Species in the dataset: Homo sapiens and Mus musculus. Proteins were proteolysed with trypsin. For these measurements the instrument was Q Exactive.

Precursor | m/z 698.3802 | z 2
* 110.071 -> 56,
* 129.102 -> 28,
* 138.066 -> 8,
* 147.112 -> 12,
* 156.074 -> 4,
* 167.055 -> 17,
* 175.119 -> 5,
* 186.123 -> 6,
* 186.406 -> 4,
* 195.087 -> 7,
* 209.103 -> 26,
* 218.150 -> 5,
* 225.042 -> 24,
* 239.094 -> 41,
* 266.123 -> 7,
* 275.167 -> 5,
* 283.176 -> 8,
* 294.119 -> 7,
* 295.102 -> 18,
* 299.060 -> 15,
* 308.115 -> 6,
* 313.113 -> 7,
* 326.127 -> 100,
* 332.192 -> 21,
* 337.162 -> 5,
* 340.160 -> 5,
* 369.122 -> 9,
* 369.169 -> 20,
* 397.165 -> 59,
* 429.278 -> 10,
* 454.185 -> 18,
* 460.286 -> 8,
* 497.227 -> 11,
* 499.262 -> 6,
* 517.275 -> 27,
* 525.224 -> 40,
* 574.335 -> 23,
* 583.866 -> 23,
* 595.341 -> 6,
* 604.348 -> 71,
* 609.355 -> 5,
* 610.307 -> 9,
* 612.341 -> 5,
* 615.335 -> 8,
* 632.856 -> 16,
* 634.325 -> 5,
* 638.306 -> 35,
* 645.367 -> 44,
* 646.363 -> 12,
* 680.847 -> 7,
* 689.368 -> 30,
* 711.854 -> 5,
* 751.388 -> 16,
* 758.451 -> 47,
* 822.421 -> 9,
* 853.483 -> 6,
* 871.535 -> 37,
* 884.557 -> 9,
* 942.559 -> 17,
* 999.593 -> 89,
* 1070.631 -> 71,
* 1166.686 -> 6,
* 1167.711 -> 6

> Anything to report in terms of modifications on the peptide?
No, none to report.

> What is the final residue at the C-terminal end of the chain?
Lysine, written K.

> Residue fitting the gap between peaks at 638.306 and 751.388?
A gap of 113.082 fits leucine or isoleucine (L/I), residue mass 113.084.

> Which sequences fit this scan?
  MGHAGAIIAGGKGGAK	confident

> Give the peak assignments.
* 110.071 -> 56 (imm. H),
* 129.102 -> 28 (y1-H2O),
* 138.066 -> 8 (n/a),
* 147.112 -> 12 (y1),
* 156.074 -> 4 (n/a),
* 167.055 -> 17 (n/a),
* 175.119 -> 5 (n/a),
* 186.123 -> 6 (int. GK),
* 186.406 -> 4 (n/a),
* 195.087 -> 7 (int. GH),
* 209.103 -> 26 (int. HA),
* 218.150 -> 5 (y2),
* 225.042 -> 24 (n/a),
* 239.094 -> 41 (n/a),
* 266.123 -> 7 (int. GHA),
* 275.167 -> 5 (y3),
* 283.176 -> 8 (n/a),
* 294.119 -> 7 (n/a),
* 295.102 -> 18 (n/a),
* 299.060 -> 15 (n/a),
* 308.115 -> 6 (b3-H2O),
* 313.113 -> 7 (n/a),
* 326.127 -> 100 (b3),
* 332.192 -> 21 (y4),
* 337.162 -> 5 (int. HAGA),
* 340.160 -> 5 (n/a),
* 369.122 -> 9 (n/a),
* 369.169 -> 20 (a4),
* 397.165 -> 59 (b4),
* 429.278 -> 10 (n/a),
* 454.185 -> 18 (b5),
* 460.286 -> 8 (y5),
* 497.227 -> 11 (a6),
* 499.262 -> 6 (n/a),
* 517.275 -> 27 (n/a),
* 525.224 -> 40 (b6),
* 574.335 -> 23 (y7),
* 583.866 -> 23 (n/a),
* 595.341 -> 6 (n/a),
* 604.348 -> 71 (y14(2+)),
* 609.355 -> 5 (n/a),
* 610.307 -> 9 (n/a),
* 612.341 -> 5 (n/a),
* 615.335 -> 8 (n/a),
* 632.856 -> 16 (y15(2+)),
* 634.325 -> 5 (n/a),
* 638.306 -> 35 (b7),
* 645.367 -> 44 (y8),
* 646.363 -> 12 (n/a),
* 680.847 -> 7 (n/a),
* 689.368 -> 30 (parent-H2O(2+)),
* 711.854 -> 5 (n/a),
* 751.388 -> 16 (b8),
* 758.451 -> 47 (y9),
* 822.421 -> 9 (b9),
* 853.483 -> 6 (n/a),
* 871.535 -> 37 (y10),
* 884.557 -> 9 (n/a),
* 942.559 -> 17 (y11),
* 999.593 -> 89 (y12),
* 1070.631 -> 71 (y13),
* 1166.686 -> 6 (n/a),
* 1167.711 -> 6 (n/a)

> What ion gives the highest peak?
Peak m/z 326.127 -> b3: the first 3 residues (MGH), charge 1+.

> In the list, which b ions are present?
b3, b4, b5, b6, b7, b8 and b9.